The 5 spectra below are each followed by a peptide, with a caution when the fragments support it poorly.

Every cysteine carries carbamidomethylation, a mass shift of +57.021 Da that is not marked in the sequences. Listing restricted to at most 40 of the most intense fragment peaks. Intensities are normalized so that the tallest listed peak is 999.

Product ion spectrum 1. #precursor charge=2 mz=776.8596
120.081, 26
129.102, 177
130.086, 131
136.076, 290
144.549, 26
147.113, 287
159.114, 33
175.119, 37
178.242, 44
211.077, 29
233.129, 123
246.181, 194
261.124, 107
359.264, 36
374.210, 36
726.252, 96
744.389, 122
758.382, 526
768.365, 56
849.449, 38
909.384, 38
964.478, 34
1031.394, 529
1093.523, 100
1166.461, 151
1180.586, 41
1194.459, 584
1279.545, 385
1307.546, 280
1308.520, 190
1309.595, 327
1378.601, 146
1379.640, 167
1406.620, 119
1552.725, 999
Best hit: SGVSEEDYAAYLVK plus a sodium ion in place of a proton (+21.982 Da), site not determined (fairly high, 90%)
Source protein: Uncharacterized protein LOC113500651 (LOC113500651, A0A7E5WA12)
Organism: Trichoplusia ni
Fragment matches:
1552.725: precursor
1194.459: b11
1031.394: b10
1279.545: a12
1309.595: y11
136.076: Y immonium
147.113: y1
1307.546: b12
246.181: y2
129.102: y1-H2O
1166.461: a11
130.086: y1-NH3
1406.620: b13
1093.523: y9
726.252: b7
359.264: y3
964.478: y8

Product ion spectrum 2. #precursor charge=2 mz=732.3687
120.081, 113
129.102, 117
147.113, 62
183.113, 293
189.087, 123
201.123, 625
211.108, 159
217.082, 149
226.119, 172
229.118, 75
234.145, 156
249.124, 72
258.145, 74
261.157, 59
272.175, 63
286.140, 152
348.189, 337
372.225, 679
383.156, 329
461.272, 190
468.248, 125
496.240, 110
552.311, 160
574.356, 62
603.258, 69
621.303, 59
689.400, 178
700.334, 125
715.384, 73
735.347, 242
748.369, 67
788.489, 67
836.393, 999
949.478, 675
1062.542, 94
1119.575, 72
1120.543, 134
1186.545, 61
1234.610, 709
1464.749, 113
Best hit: EVN(+0.98)GLLTNCNISK with an M+1 precursor (fairly high, 90%)
Modifications: deamidation on N3
Formula: C60H103N17O23S
Source protein: Ribonuclease Oy (LOC113497283, A0A7E5VW61)
Organism: Trichoplusia ni
Fragment matches:
836.393: y7
1234.610: y11
949.478: y8
201.123: a2
383.156: b4-H2O
735.347: y6
461.272: y4
211.108: b2-H2O
234.145: y2
286.140: internal N(+0.98)GL
129.102: y1-H2O
496.240: b5-H2O
229.118: b2
1119.575: y10
147.113: y1
621.303: y5

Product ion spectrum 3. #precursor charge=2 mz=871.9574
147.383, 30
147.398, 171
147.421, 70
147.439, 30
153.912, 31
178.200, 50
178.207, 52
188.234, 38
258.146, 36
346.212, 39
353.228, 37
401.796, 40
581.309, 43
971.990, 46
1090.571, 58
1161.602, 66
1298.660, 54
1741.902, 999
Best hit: KSEVHASSLQESLAQK with an M+1 precursor (fairly high, 90%)
Modifications: none
Formula: C73H124N22O27
Fragment matches:
1741.902: precursor
1161.602: y11
1090.571: y10
1298.660: y12
581.309: b5
346.212: y3
258.146: y2-NH3

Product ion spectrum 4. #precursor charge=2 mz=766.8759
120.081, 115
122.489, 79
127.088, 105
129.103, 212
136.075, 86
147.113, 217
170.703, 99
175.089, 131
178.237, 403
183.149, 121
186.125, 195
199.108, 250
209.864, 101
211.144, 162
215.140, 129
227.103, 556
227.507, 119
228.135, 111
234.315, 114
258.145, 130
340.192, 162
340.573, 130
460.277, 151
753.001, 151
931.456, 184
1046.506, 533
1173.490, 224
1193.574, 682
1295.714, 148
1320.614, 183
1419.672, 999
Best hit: LPEFNN(+0.98)EEVLAEK (low, 50%); or LPEFN(+0.98)NEEVLAEK (low, 40%)
Source protein: Ubiquitin-protein ligase E3C (LOC113501769, A0A7E5WEE7)
Organism: Trichoplusia ni
Fragment matches for the leading candidate:
1419.672: y12
1193.574: y10
227.103: internal PE
1046.506: y9
199.108: internal PE-CO
147.113: y1
129.103: y1-H2O
340.192: b3
211.144: b2
460.277: y4
258.145: y2-H2O
183.149: a2
120.081: F immonium

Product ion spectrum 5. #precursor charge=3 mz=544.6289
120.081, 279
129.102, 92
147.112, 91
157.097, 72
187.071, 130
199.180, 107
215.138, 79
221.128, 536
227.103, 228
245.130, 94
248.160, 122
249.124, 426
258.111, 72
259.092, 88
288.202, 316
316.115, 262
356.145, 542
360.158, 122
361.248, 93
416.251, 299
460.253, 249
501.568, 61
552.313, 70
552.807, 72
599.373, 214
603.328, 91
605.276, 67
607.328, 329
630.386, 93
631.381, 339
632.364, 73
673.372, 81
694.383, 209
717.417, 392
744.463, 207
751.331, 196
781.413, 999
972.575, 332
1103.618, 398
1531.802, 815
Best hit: VGEEIMDLLSKPTAK with an M+1 precursor (high, 98%)
Modifications: none
Formula: C71H123N17O24S
Fragment matches:
1531.802: y14
1103.618: y10
631.381: y6
972.575: y9
416.251: y4
316.115: internal GEE
744.463: y7
360.158: internal IMD
129.102: a2
147.112: y1
673.372: y12^2
157.097: b2
552.313: y10^2

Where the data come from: Species in the dataset: Spodoptera frugiperda and Trichoplusia ni. Digestion protease: trypsin. Charge deconvolution was applied to those fragments whose charge was readable.